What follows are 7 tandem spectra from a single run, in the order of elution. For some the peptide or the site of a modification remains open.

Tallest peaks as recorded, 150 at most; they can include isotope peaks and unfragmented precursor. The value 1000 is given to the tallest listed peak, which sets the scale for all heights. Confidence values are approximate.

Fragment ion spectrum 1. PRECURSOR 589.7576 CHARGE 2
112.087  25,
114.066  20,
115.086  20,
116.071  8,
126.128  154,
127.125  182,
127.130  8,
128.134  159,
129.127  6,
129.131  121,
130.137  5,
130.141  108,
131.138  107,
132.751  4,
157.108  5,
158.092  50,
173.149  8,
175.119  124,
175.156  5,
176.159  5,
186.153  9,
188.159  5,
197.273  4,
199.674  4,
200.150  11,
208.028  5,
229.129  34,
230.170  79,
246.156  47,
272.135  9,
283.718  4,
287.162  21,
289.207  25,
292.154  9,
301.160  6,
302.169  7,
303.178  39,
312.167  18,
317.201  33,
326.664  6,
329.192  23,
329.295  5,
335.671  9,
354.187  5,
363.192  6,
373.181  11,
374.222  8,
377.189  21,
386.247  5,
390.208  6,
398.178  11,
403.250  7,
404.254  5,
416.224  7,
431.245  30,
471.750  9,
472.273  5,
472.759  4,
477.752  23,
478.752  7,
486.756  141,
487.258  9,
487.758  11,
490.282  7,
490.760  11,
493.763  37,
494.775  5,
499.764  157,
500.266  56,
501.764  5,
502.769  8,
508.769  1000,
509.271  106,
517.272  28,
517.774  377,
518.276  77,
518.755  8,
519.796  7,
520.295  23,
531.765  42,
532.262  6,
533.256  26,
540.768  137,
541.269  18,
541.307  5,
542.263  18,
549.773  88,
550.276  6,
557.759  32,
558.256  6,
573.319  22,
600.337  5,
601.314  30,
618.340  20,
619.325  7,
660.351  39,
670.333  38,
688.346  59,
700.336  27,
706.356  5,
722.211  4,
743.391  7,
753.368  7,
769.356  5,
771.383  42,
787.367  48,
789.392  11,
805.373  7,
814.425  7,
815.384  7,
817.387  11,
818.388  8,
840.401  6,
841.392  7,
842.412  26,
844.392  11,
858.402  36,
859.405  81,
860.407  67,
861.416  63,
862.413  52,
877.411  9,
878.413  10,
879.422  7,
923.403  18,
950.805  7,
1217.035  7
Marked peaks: 112.087: imm(R-NH3), 126.128: tag reporter, 127.125: tag reporter, 127.130: tag reporter, 128.134: tag reporter, 129.127: tag reporter, 129.131: tag reporter, 130.137: tag reporter, 130.141: tag reporter, 131.138: tag reporter, 157.108: y1-H2O+, 158.092: y1-NH3+, 175.119: y1+, 229.129: y2-NH3+, 230.170: cleaved tag, 246.156: y2+, 289.207: a1+, 317.201: b1+, 329.192: y3-CH4SO+, 374.222: b2+, 403.250: a3+, 416.224: y4-CH4SO+, 431.245: b3+, 517.272: y5-CH4SO+, 540.768: prec-H3PO4++, 541.269: prec-H3PO4++ 13C, 557.759: prec-CH4SO++, 558.256: prec-CH4SO++ 13C, 601.314: b5-H3PO4+, 688.346: b6-H3PO4+
Possible peptides:
1. (tmt)-SGGS(ph)TSM(ox)AR (confidence 45%)
2. (tmt)-SGGST(ph)SM(ox)AR (confidence 35%)
3. (tmt)-SGGSTS(ph)M(ox)AR (confidence 20%)
The doubt is over which residue is modified.
Species: Chlamydomonas reinhardtii | Observed mass: 1177.501 Da

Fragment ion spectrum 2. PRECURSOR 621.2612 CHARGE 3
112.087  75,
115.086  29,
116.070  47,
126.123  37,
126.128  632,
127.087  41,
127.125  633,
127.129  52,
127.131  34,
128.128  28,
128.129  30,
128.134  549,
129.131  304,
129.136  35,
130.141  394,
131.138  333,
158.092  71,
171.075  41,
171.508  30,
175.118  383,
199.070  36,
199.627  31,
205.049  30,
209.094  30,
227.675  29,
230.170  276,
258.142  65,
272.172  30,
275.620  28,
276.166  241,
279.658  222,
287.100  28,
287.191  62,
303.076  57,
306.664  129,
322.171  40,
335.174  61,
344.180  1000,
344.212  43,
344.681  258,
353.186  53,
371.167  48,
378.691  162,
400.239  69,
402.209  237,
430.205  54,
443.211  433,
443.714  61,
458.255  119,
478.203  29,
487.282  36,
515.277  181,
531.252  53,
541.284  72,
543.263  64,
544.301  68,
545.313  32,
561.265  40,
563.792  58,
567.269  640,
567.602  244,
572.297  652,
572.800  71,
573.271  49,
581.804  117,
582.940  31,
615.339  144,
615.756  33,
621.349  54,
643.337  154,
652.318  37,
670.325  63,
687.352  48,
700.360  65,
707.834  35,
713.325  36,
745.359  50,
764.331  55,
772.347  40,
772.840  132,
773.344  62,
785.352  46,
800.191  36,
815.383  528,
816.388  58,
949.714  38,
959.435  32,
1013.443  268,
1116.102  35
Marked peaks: 112.087: imm(R-NH3), 126.123: tag reporter, 126.128: tag reporter, 127.125: tag reporter, 127.129: tag reporter, 127.131: tag reporter, 128.128: tag reporter, 128.129: tag reporter, 128.134: tag reporter, 129.131: tag reporter, 129.136: tag reporter, 130.141: tag reporter, 131.138: tag reporter, 158.092: y1-NH3+, 175.118: y1+, 230.170: cleaved tag, 276.166: y2+, 279.658: y5-H3PO4++, 287.191: b1+, 344.180: y6-H3PO4++, 344.212: b2+, 344.681: y6-H3PO4++ 13C, 402.209: y4-H3PO4+, 458.255: b4+, 487.282: a5+, 515.277: b5+, 544.301: a6+, 572.297: b6+, 615.339: a7+, 643.337: b7+, 687.352: y6-H3PO4+, 700.360: b8+, 815.383: b9+, 816.388: b9+ 13C, 1013.443: b11-CH4SO+
Possible peptides:
1. (tmt)-GGGGGGAGDM(ox)DERGS(ph)TR (confidence 90%)
2. (tmt)-GGGGGGAGDM(ox)DERGST(ph)R (confidence 10%)
The doubt is over which residue is modified.
Backbone bonds with an ion: 10 of 16 | Species: Chlamydomonas reinhardtii | Observed mass: 1860.762 Da

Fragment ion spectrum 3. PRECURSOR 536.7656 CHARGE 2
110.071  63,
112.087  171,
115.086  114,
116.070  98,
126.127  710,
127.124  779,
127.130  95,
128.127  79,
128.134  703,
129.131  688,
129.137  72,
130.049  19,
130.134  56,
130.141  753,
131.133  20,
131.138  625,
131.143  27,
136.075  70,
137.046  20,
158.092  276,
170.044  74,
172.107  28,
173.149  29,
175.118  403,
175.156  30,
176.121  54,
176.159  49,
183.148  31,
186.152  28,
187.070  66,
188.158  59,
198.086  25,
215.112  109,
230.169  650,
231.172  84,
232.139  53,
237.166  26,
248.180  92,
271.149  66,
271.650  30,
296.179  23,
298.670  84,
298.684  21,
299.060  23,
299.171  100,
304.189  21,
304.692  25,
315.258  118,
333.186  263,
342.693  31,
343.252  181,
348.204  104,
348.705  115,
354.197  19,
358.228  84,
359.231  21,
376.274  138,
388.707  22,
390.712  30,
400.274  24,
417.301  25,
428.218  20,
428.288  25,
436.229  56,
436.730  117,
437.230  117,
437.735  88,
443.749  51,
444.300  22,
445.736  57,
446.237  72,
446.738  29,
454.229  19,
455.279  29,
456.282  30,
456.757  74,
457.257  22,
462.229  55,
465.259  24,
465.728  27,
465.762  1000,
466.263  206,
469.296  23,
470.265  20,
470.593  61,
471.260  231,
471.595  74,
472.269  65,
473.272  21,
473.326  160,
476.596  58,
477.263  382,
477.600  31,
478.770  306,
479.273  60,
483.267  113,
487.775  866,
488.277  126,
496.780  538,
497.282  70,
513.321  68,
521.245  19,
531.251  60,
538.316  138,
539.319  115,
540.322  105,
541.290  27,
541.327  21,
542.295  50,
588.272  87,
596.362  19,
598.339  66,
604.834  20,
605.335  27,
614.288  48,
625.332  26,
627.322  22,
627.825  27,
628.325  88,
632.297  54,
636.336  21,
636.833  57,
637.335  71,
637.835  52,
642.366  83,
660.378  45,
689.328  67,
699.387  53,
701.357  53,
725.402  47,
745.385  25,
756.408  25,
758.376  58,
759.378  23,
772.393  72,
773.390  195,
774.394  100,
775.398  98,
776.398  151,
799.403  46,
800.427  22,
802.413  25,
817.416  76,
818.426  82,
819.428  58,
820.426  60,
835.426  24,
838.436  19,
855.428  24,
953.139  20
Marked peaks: 112.087: imm(R-NH3), 126.127: tag reporter, 127.124: tag reporter, 127.130: tag reporter, 128.127: tag reporter, 128.134: tag reporter, 129.131: tag reporter, 129.137: tag reporter, 130.134: tag reporter, 130.141: tag reporter, 131.133: tag reporter, 131.138: tag reporter, 131.143: tag reporter, 158.092: y1-NH3+, 175.118: y1+, 176.121: y1+ 13C, 215.112: y2-NH3+, 230.169: cleaved tag, 231.172: cleaved tag 13C, 232.139: y2+, 315.258: a1+, 333.186: y3+, 343.252: b1+, 444.300: b2+, 462.229: y4+, 487.775: prec-H3PO4++, 488.277: prec-H3PO4++ 13C, 513.321: b3-H3PO4+, 531.251: y5-H3PO4+, 632.297: y6-H3PO4+, 642.366: b4-H3PO4+, 800.427: b6-H3PO4+
Possible peptides:
1. (tmt)-LTS(ph)ETGR (confidence 99%)
Backbone bonds with an ion: 6 of 6 | Species: Chlamydomonas reinhardtii | Observed mass: 1071.517 Da

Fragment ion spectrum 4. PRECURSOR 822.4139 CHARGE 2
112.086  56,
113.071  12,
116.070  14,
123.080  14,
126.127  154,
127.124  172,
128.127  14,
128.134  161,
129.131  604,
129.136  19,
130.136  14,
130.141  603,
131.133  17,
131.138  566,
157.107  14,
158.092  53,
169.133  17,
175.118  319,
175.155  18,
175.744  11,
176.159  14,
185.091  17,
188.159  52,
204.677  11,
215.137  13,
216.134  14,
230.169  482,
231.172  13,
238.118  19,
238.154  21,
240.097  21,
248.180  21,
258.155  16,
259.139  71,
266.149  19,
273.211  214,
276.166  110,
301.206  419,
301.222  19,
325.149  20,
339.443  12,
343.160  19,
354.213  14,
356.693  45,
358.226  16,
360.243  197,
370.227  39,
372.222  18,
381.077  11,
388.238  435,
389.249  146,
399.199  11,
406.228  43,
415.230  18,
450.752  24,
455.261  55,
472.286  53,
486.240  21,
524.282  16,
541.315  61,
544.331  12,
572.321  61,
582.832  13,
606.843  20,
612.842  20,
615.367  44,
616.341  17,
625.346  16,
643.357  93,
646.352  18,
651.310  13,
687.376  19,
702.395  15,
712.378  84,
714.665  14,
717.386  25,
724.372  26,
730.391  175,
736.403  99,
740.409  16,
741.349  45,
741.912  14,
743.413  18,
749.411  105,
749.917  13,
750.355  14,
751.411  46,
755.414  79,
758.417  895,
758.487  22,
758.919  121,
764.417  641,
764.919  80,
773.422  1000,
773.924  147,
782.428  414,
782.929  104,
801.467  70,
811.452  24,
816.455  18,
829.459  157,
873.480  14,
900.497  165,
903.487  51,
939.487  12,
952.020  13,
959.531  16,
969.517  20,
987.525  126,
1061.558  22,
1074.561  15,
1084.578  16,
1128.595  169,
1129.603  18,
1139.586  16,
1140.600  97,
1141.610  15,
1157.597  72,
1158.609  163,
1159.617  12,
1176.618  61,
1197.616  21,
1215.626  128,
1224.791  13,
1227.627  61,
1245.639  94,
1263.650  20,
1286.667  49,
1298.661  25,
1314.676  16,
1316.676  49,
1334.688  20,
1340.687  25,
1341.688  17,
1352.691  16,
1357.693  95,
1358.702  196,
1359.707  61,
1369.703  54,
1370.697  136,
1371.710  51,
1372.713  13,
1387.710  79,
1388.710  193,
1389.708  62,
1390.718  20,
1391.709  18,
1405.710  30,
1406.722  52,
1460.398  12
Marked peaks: 112.086: imm(R-NH3), 126.127: tag reporter, 127.124: tag reporter, 128.127: tag reporter, 128.134: tag reporter, 129.131: tag reporter, 129.136: tag reporter, 130.136: tag reporter, 130.141: tag reporter, 131.133: tag reporter, 131.138: tag reporter, 157.107: y1-H2O+, 158.092: y1-NH3+, 175.118: y1+, 185.091: int SP, 215.137: int LT, 230.169: cleaved tag, 231.172: cleaved tag 13C, 258.155: y2-H2O+, 259.139: y2-NH3+, 273.211: a1+, 276.166: y2+, 301.206: b1+, 343.160: int SPSA, 360.243: a2+, 370.227: b2-H2O+, 372.222: y3-NH3+, 388.238: b2+, 389.249: y3+, 472.286: y4-H3PO4+, 572.321: b4+, 615.367: a5+, 625.346: b5-H2O+, 643.357: b5+, 646.352: y6-H3PO4+, 702.395: a6+, 712.378: b6-H2O+, 717.386: y7-H3PO4+, 730.391: b6+, 773.422: prec-H3PO4++, 773.924: prec-H3PO4++ 13C, 801.467: a7+, 811.452: b7-H2O+, 816.455: y8-H3PO4+, 829.459: b7+, 900.497: b8+, 903.487: y9-H3PO4+, 959.531: a9+, 969.517: b9-H2O+, 987.525: b9+, 1061.558: y11-H3PO4+, 1074.561: b10+, 1157.597: b11-H3PO4+, 1158.609: y12-H3PO4+, 1159.617: y12-H3PO4+ 13C, 1245.639: y13-H3PO4+
Possible peptides:
1. (tmt)-ASPSASVASST(ph)LTR (confidence 98%)
Backbone bonds with an ion: 12 of 13 | Observed mass: 1642.813 Da

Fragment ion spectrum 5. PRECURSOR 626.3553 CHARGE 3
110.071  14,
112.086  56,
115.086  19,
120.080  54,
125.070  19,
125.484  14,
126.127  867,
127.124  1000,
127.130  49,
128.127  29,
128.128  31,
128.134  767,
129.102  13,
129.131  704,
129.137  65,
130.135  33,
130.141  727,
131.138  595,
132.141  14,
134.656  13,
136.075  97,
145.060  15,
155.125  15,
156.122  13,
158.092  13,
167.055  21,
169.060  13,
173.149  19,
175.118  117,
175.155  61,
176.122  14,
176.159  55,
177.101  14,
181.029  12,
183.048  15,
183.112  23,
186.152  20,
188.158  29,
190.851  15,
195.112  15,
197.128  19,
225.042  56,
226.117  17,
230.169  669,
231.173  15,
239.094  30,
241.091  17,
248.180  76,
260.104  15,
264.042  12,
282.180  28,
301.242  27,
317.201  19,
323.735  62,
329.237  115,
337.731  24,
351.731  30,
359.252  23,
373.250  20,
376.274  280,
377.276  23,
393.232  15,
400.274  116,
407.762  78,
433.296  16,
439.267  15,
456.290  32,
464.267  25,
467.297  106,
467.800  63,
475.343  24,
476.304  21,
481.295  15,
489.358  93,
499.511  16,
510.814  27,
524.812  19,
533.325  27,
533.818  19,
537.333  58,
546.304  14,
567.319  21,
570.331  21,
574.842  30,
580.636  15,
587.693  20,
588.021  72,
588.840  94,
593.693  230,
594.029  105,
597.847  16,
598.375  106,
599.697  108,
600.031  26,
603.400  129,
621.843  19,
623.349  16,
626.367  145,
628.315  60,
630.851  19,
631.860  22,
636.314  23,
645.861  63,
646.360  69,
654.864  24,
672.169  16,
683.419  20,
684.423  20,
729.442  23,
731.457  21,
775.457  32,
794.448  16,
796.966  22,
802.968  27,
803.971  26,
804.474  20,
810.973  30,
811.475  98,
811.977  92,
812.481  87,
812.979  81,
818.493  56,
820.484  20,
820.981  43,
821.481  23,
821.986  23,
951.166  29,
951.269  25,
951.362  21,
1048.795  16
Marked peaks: 120.080: imm(F), 126.127: tag reporter, 127.124: tag reporter, 127.130: tag reporter, 128.127: tag reporter, 128.128: tag reporter, 128.134: tag reporter, 129.131: tag reporter, 129.137: tag reporter, 130.135: tag reporter, 130.141: tag reporter, 131.138: tag reporter, 132.141: tag reporter 13C, 230.169: cleaved tag, 231.173: cleaved tag 13C, 317.201: b1+, 337.731: b2++, 373.250: b3++, 376.274: y1+, 377.276: y1+ 13C, 407.762: b4-H3PO4++, 481.295: b5-H3PO4++, 489.358: y2+, 524.812: b6-H3PO4++, 588.840: b7-H3PO4++, 593.693: prec-H3PO4+++, 594.029: prec-H3PO4+++ 13C, 603.400: y3+, 645.861: b8-H3PO4++, 646.360: b8-H3PO4++ 13C, 731.457: y4+, 818.493: y5+
Possible peptides:
1. (tmt)-SK(tmt)AS(ph)FSQNLK(tmt) (confidence 99%)
Backbone bonds with an ion: 8 of 9 | Species: Chlamydomonas reinhardtii | Observed mass: 1876.044 Da

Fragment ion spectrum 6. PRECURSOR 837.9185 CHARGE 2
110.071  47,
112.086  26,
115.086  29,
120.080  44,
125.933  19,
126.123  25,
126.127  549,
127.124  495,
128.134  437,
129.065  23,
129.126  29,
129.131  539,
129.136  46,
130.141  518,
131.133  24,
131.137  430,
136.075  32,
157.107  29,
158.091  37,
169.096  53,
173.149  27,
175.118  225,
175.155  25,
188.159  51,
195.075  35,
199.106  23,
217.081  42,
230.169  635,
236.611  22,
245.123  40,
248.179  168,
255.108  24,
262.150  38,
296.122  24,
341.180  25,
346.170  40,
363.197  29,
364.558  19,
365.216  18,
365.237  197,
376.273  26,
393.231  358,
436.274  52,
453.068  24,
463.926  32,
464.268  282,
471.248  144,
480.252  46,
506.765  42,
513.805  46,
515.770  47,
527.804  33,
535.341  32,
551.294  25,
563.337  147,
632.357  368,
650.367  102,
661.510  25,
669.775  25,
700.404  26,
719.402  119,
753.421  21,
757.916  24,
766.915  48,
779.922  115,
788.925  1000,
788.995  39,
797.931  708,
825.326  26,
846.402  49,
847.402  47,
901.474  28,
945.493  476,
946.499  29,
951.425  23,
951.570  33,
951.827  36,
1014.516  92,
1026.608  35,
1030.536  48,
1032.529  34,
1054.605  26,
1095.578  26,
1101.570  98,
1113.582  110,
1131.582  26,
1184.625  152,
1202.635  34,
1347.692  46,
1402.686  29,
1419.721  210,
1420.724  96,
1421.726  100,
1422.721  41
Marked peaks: 112.086: imm(R-NH3), 126.123: tag reporter, 126.127: tag reporter, 127.124: tag reporter, 128.134: tag reporter, 129.126: tag reporter, 129.131: tag reporter, 129.136: tag reporter, 130.141: tag reporter, 131.133: tag reporter, 131.137: tag reporter, 136.075: imm(Y), 157.107: y1-H2O+, 158.091: y1-NH3+, 175.118: y1+, 230.169: cleaved tag, 245.123: y2-NH3+, 262.150: y2+, 346.170: y3-NH3+, 363.197: y3+, 365.237: a1+, 393.231: b1+, 436.274: a2+, 464.268: b2+, 535.341: a3+, 563.337: b3+, 632.357: b4-H3PO4+, 719.402: y7+, 788.925: prec-H3PO4++, 945.493: y9+, 946.499: y9+ 13C, 1014.516: y10-H3PO4+, 1030.536: b8-H3PO4+, 1101.570: b9-H3PO4+, 1113.582: y11-H3PO4+, 1184.625: y12-H3PO4+
Possible peptides:
1. (tmt)-YAVS(ph)PETAALTSR (confidence 99%)
Backbone bonds with an ion: 8 of 12 | Species: Chlamydomonas reinhardtii | Observed mass: 1673.822 Da

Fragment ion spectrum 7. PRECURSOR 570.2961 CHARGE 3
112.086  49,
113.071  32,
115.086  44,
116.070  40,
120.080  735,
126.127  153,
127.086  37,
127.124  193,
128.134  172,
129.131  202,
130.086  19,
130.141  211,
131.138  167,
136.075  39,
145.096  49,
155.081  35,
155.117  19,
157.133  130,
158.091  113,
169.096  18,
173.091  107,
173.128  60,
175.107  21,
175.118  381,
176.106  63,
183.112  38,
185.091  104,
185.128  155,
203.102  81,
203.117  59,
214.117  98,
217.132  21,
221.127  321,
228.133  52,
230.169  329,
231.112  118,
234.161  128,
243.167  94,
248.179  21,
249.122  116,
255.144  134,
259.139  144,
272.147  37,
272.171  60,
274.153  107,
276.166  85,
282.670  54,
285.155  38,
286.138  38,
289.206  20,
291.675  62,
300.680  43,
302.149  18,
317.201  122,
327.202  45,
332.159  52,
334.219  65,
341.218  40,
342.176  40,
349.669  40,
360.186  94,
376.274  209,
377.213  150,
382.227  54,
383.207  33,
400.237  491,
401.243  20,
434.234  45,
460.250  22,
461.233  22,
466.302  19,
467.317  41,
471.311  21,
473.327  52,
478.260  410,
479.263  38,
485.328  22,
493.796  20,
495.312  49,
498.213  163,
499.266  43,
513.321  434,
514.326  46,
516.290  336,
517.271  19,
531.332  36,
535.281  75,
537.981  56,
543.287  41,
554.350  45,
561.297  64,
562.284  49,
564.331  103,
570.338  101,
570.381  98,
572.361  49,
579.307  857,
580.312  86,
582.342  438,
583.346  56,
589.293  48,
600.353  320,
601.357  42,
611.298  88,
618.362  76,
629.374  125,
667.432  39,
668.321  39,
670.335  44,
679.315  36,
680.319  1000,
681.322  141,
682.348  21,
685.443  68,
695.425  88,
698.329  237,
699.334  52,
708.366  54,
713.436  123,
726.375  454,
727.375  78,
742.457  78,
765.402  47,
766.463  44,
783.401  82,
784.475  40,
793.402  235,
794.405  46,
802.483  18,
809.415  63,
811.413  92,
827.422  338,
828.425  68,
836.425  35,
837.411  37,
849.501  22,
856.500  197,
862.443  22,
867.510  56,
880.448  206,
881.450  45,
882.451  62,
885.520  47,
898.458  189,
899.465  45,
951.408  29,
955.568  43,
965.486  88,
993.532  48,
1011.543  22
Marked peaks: 112.086: imm(R-NH3), 120.080: imm(F), 126.127: tag reporter, 127.124: tag reporter, 128.134: tag reporter, 129.131: tag reporter, 130.141: tag reporter, 131.138: tag reporter, 145.096: int AT-CO, 155.081: int AT-H2O, 157.133: int LA-CO, 158.091: y1-NH3+, 173.091: int AT, 175.107: int TT-CO, 175.118: y1+, 185.091: int TT-H2O, 185.128: int LA, 203.102: int TT, 221.127: int TF-CO, 230.169: cleaved tag, 231.112: int TF-H2O, 249.122: int TF, 259.139: y2-NH3+, 276.166: y2+, 289.206: a1+, 317.201: b1+, 360.186: y3-NH3+, 377.213: y3+, 400.237: b2-H3PO4+, 401.243: b2-H3PO4+ 13C, 460.250: y4-H2O+, 461.233: y4-NH3+, 478.260: y4+, 479.263: y4+ 13C, 498.213: b2+, 513.321: b3-H3PO4+, 514.326: b3-H3PO4+ 13C, 561.297: y5-H2O+, 562.284: y5-NH3+, 579.307: y5+, 580.312: y5+ 13C, 600.353: b4-H3PO4+, 601.357: b4-H3PO4+ 13C, 611.298: b3+, 670.335: a4+, 680.319: b4-H2O+, 681.322: b4-H2O+ 13C, 698.329: b4+, 699.334: b4+ 13C, 708.366: y6-H2O+, 713.436: b5-H3PO4+, 726.375: y6+, 727.375: y6+ 13C, 784.475: b6-H3PO4+, 793.402: b5-H2O+, 794.405: b5-H2O+ 13C, 809.415: y7-H2O+, 811.413: b5+, 827.422: y7+, 828.425: y7+ 13C, 880.448: y8-H2O+, 881.450: y8-H2O+ 13C, 882.451: b6+, 885.520: b7-H3PO4+, 898.458: y8+, 899.465: y8+ 13C, 965.486: b7-H2O+, 993.532: y9-H2O+, 1011.543: y9+
Possible peptides:
1. (tmt)-ST(ph)LSLATFTTTTR (confidence 98%)
Backbone bonds with an ion: 12 of 12 | Species: Chlamydomonas reinhardtii | Observed mass: 1707.866 Da

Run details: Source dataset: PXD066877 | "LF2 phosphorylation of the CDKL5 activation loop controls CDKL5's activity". organism=Chlamydomonas reinhardtii. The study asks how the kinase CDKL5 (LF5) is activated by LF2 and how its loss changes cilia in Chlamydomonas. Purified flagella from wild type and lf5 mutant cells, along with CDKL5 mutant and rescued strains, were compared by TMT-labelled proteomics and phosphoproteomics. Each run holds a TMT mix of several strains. Digestion was done with trypsin. Fragmented by HCD.